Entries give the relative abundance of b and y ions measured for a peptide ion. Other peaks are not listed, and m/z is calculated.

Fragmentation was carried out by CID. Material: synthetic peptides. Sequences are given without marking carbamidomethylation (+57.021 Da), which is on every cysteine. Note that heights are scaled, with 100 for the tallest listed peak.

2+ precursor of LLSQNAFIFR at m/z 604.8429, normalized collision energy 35
175.119|2 = y1
227.175|21 = b2
314.207|5 = b3
322.187|39 = y2
327.192|1 = y5^2
384.214|1 = y6^2
435.271|24 = y3
442.266|5 = b4
448.243|3 = y7^2
491.759|56 = y8^2
548.301|17 = y9^2
556.309|9 = b5
582.340|48 = y4
627.346|7 = b6
653.377|20 = y5
767.420|36 = y6
774.414|7 = b7
887.499|14 = b8
895.478|11 = y7
982.510|100 = y8
1034.567|7 = b9
1095.595|1 = y9

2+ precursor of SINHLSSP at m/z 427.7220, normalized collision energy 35
201.123|6 = b2
203.103|16 = y2
283.158|1 = b5^2
290.135|2 = y3
315.166|1 = b3
326.674|1 = b6^2
327.664|1 = y6^2
370.190|6 = b7^2
384.206|2 = y7^2
403.219|1 = y4
452.225|2 = b4
540.278|1 = y5
565.309|15 = b5
652.341|27 = b6
654.321|19 = y6
739.373|100 = b7
767.405|1 = y7

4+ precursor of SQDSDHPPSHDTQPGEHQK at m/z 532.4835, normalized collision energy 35
181.096|1 = y4^3
200.103|1 = y5^3
206.619|1 = y3^2
216.098|6 = b2
232.454|1 = y6^3
271.140|1 = y4^2
275.140|1 = y7^3
275.171|1 = y2
331.125|2 = b3
335.625|1 = b6^2
347.165|1 = y9^3
348.177|7 = y6^2
363.485|1 = b10^3
384.151|1 = b7^2
412.206|1 = y7^2
412.230|1 = y3
418.157|1 = b4
421.862|1 = y11^3
435.509|1 = b12^3
454.213|1 = y12^3
462.730|5 = y8^2
476.194|1 = b9^2
478.196|5 = b13^3
486.564|10 = y13^3
510.547|4 = b14^3
533.184|1 = b5
541.273|1 = y4
544.723|1 = b10^2
570.592|2 = y15^3
588.773|1 = y10^2
598.294|3 = y5
599.603|8 = y16^3
602.237|2 = b11^2
618.254|3 = b17^3
632.289|9 = y11^2
637.945|100 = y17^3
652.761|2 = b12^2
660.940|1 = b18^3
670.243|3 = b6
680.816|2 = y12^2
695.347|12 = y6
716.790|6 = b13^2
729.342|5 = y13^2
765.316|1 = b14^2
767.295|1 = b7
793.827|1 = b15^2
797.871|1 = y14^2
823.406|1 = y7
855.385|1 = y15^2
858.348|1 = b16^2
924.453|1 = y8
926.878|1 = b17^2
951.380|1 = b9
956.414|1 = y17^2
1039.480|1 = y9
1088.439|1 = b10
1203.466|1 = b11
1263.571|1 = y11
1432.572|1 = b13

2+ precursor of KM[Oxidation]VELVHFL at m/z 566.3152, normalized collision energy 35
258.152|1 = y4^2
276.138|2 = b2
279.170|15 = y2
309.170|1 = b5^2
375.206|1 = b3
379.216|1 = y6^2
416.229|18 = y3
427.234|100 = b7^2
500.768|74 = b8^2
502.268|5 = y8^2
504.249|3 = b4
515.298|6 = y4
617.333|4 = b5
628.382|5 = y5
716.401|33 = b6
757.424|5 = y6
853.460|24 = b7
856.493|10 = y7
1000.528|1 = b8
1003.528|20 = y8

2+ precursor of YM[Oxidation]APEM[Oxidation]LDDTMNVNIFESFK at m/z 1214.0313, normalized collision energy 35
381.213|12 = y3
382.143|13 = b3
479.196|1 = b4
510.256|19 = y4
608.238|3 = b5
614.805|1 = y10^2
657.324|82 = y5
665.329|1 = y11^2
722.842|2 = y12^2
755.274|8 = b6
770.408|22 = y6
780.356|1 = y13^2
836.898|4 = y14^2
868.358|21 = b7
884.451|100 = y7
983.385|50 = b8
983.520|50 = y8
1097.563|55 = y9
1098.412|77 = b9
1199.459|6 = b10
1228.603|24 = y10
1329.651|49 = y11
1330.500|68 = b11
1444.543|49 = b12
1444.678|49 = y12
1543.611|33 = b13
1559.705|38 = y13
1657.654|3 = b14
1672.789|18 = y14
1770.738|16 = b15
1819.824|3 = y15
1917.807|5 = b16
1948.867|2 = y16

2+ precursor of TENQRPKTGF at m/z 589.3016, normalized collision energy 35
166.086|1 = y1
223.108|5 = y2
231.098|13 = b2
275.155|1 = y5^2
315.154|1 = b5^2
324.155|10 = y3
345.140|3 = b3
417.235|3 = y7^2
427.728|4 = b7^2
452.250|2 = y4
473.199|3 = b4
474.257|100 = y8^2
478.251|57 = b8^2
506.762|22 = b9^2
538.778|13 = y9^2
549.303|51 = y5
629.300|45 = b5
705.404|17 = y6
726.353|2 = b6
833.463|11 = y7
854.448|46 = b7
947.506|27 = y8
955.496|1 = b8
1012.517|1 = b9
1076.548|1 = y9

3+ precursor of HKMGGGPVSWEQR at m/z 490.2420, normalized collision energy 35
152.092|1 = y2^2
175.119|4 = y1
199.104|5 = b3^2
227.615|1 = b4^2
256.126|1 = b5^2
266.161|3 = b2
284.637|2 = b6^2
303.178|32 = y2
309.653|4 = y4^2
333.163|22 = b7^2
353.169|9 = y5^2
382.697|60 = b8^2
397.202|6 = b3
402.704|1 = y6^2
426.213|15 = b9^2
432.220|36 = y3
451.230|14 = y7^2
454.223|8 = b4
479.741|4 = y8^2
508.251|2 = y9^2
511.245|3 = b5
519.253|10 = b10^2
536.762|1 = y10^2
568.266|17 = b6
583.774|26 = b11^2
602.282|4 = y11^2
618.299|45 = y4
647.803|7 = b12^2
665.319|2 = b7
666.330|6 = y12^2
705.331|100 = y5
764.387|15 = b8
804.400|10 = y6
851.419|8 = b9
901.453|2 = y7
958.474|1 = y8
1037.499|1 = b10

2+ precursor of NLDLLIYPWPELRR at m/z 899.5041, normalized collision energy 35
331.220|1 = y2
343.161|3 = b3
444.304|5 = y3
456.245|4 = b4
477.269|3 = y7^2
558.801|6 = y8^2
569.329|6 = b5
573.347|1 = y4
615.343|3 = y9^2
670.399|4 = y5
671.885|4 = y10^2
682.413|3 = b6
728.427|100 = y11^2
785.941|9 = y12^2
812.448|1 = b13^2
842.483|2 = y13^2
845.477|2 = b7
856.479|1 = y6
942.529|3 = b8
953.532|14 = y7
1116.595|9 = y8
1128.609|1 = b9
1225.662|1 = b10
1229.679|4 = y9
1342.763|1 = y10
1354.704|1 = b11
1455.847|1 = y11
1467.788|1 = b12
1570.874|1 = y12
1623.889|4 = b13

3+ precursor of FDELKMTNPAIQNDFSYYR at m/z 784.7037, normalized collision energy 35
263.103|5 = b2
294.642|1 = y4^2
317.166|1 = b5^2
338.182|12 = y2
368.177|1 = y5^2
392.145|5 = b3
433.210|1 = b7^2
482.712|2 = y7^2
490.231|3 = b8^2
501.246|24 = y3
505.229|11 = b4
538.758|29 = b9^2
546.741|22 = y8^2
574.276|86 = b10^2
588.278|38 = y4
603.283|36 = y9^2
630.818|65 = b11^2
633.324|11 = b5
687.328|55 = y11^2
694.848|34 = b12^2
735.346|41 = y5
744.349|29 = y12^2
751.869|32 = b13^2
764.365|9 = b6
794.873|1 = y13^2
809.383|17 = b14^2
850.373|42 = y6
860.393|6 = y14^2
865.412|16 = b7
882.917|20 = b15^2
924.441|9 = y15^2
926.433|16 = b16^2
964.416|82 = y7
979.455|66 = b8
1007.964|14 = b17^2
1045.504|8 = y17^2
1076.508|20 = b9
1092.474|100 = y8
1103.018|1 = y18^2
1147.545|48 = b10
1205.559|40 = y9
1260.629|23 = b11
1276.596|1 = y10
1373.648|2 = y11
1388.688|2 = b12
1487.691|1 = y12
1502.731|1 = b13
1764.826|1 = b15

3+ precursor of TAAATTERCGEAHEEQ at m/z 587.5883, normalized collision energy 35
173.092|4 = b2
244.129|4 = b3
276.119|1 = y2
307.132|1 = y5^2
315.166|2 = b4
400.164|1 = y7^2
401.706|1 = b8^2
405.162|1 = y3
416.214|1 = b5
481.722|1 = b9^2
510.232|1 = b10^2
517.262|1 = b6
542.221|1 = y4
558.230|1 = y9^2
574.754|2 = b11^2
610.272|1 = b12^2
613.258|1 = y5
622.752|3 = y10^2
646.304|1 = b7
673.276|10 = y11^2
678.802|1 = b13^2
723.799|24 = y12^2
742.300|1 = y6
743.323|1 = b14^2
759.318|24 = y13^2
794.836|100 = y14^2
799.322|1 = y7
802.405|1 = b8
807.844|10 = b15^2
830.355|4 = y15^2
959.352|1 = y8
962.436|1 = b9
1019.457|1 = b10
1115.453|1 = y9
1219.537|1 = b12

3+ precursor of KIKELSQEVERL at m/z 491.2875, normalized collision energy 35
209.126|1 = y3^2
242.186|4 = b2
250.166|1 = b4^2
258.661|3 = y4^2
288.203|9 = y2
306.708|1 = b5^2
323.182|1 = y5^2
350.224|5 = b6^2
370.281|2 = b3
387.211|7 = y6^2
414.253|7 = b7^2
417.246|31 = y3
430.727|5 = y7^2
478.774|6 = b8^2
487.269|1 = y8^2
499.324|1 = b4
516.314|52 = y4
551.791|7 = y9^2
592.830|1 = b10^2
612.408|6 = b5
615.838|23 = y10^2
645.357|53 = y5
670.880|21 = b11^2
672.380|100 = y11^2
699.440|7 = b6
773.415|7 = y6
827.499|3 = b7
860.447|3 = y7
956.541|3 = b8
973.531|1 = y8
1055.609|1 = b9
1102.574|2 = y9
1230.669|1 = y10

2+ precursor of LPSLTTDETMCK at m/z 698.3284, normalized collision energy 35
211.144|2 = b2
298.176|7 = b3
307.143|6 = y2
392.154|1 = y6^2
411.260|5 = b4
438.184|4 = y3
493.202|1 = y8^2
512.308|5 = b5
539.232|11 = y4
549.744|1 = y9^2
593.260|3 = y10^2
613.356|2 = b6
641.786|100 = y11^2
668.274|16 = y5
728.383|8 = b7
783.301|15 = y6
857.425|3 = b8
884.349|32 = y7
958.473|3 = b9
985.396|59 = y8
1089.513|3 = b10
1098.481|13 = y9
1185.513|31 = y10
1249.544|4 = b11
1282.565|4 = y11